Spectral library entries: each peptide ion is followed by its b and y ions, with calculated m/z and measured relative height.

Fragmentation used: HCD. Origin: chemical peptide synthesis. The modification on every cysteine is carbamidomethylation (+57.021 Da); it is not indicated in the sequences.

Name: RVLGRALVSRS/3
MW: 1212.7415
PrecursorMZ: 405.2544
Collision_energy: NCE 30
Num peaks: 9
291.70 100 b5++
349.18 67 y3
433.29 33 b8++
448.25 100 y4
476.81 33 b9++
479.79 67 y9++
529.33 67 y10++
561.34 33 y5
632.37 67 y6

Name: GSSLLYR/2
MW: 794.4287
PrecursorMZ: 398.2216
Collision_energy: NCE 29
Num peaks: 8
145.06 26 b2
175.12 22 y1
232.09 17 b3
338.18 36 y2
345.18 2 b4
451.27 100 y3
564.35 45 y4
651.38 50 y5

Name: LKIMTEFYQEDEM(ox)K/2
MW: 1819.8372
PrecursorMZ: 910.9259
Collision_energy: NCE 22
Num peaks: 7
242.19 100 b2
355.27 50 b3
958.38 50 y7
1105.45 50 y8
1335.54 50 y10
1466.58 50 y11
1579.67 100 y12

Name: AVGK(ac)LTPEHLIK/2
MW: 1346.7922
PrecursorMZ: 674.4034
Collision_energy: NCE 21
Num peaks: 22
147.11 15 y1
171.11 8 b2
228.13 10 b3
260.20 8 y2
373.28 3 y3
398.24 35 b4
510.34 5 y4
511.32 25 b5
544.81 7 b10++
560.84 11 y9++
589.35 100 y10++
601.35 7 b11++
612.37 20 b6
638.88 9 y11++
639.38 3 y5
736.44 55 y6
837.48 55 y7
950.57 59 y8
975.53 3 b9
1088.61 8 b10
1177.69 14 y10
1201.69 20 b11